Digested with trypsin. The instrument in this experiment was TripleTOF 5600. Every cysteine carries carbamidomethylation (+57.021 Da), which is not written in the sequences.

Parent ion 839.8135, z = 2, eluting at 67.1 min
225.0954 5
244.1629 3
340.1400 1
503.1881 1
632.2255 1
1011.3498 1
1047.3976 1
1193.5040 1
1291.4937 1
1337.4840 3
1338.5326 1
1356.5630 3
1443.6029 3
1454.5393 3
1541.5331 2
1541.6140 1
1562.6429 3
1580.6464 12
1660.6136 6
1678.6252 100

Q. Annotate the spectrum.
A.
- 1678.6252: prec
- 225.0954: b2
- 1454.5393: y11
- 1356.5630: y11-H3PO4
- 1337.4840: b11-H3PO4
- 244.1629: y2
- 1443.6029: y12-H3PO4
- 1541.5331: y12
- 1291.4937: y10
- 1047.3976: y8
- 503.1881: b4
- 1011.3498: b8
- 632.2255: b5
- 1193.5040: y10-H3PO4

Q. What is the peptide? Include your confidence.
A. HSYDESYEEQS(+79.97)PK (0.95)